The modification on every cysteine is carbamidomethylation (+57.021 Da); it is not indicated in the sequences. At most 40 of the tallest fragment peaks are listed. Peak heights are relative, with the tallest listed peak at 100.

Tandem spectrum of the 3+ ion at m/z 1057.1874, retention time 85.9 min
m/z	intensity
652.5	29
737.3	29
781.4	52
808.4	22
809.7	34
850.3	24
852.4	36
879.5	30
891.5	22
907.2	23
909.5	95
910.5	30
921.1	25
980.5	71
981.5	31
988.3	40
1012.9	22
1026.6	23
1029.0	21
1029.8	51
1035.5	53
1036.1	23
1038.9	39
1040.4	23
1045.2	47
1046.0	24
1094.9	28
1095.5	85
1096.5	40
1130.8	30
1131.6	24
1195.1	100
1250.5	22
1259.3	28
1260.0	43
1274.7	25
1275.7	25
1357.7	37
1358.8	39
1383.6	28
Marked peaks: 652.5 [y5], 781.4 [y6 +E], 852.4 [y7 +A], 909.5 [y8 +G], 980.5 [y9 +A], 1095.5 [y10 +D], 1357.7 [y12 +YV], 1040.4 [y19(2+)], 1275.7 [b11], 737.3 [b13(2+) +PT], 850.3 [b15(2+) +LL], 907.2 [b16(2+) +L], 1195.1 [b22(2+)], 1260.0 [b23(2+) +E], 1383.6 [b25(2+) +TM(ox)], 891.5 [y8-H2O], 910.5 [y8 isotope], 981.5 [y9 isotope], 1096.5 [y10 isotope], 1358.8 [y12 isotope]
Possible identities:
* QGEEFEQ(deam)KIGQPTLLLYVDAGAETM(ox)TQR, 35%
* QGEEFEQKIGQ(deam)PTLLLYVDAGAETM(ox)TQR, 15%
* Q(deam)GEEFEQKIGQPTLLLYVDAGAETM(ox)TQR, 15%
* QGEEFEQKIGQPTLLLYVDAGAETM(ox)TQR isolated at M+1, 15%
Source protein: Adenylate kinase isoenzyme 1 (Ak1, Q9R0Y5); Taxon: Mus musculus

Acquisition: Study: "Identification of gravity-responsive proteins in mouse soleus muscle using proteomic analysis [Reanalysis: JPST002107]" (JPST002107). Taxon: Mus musculus. The digestion used trypsin. Setup: LTQ Orbitrap Elite, CID. Fragment tolerance: 0.5 m/z.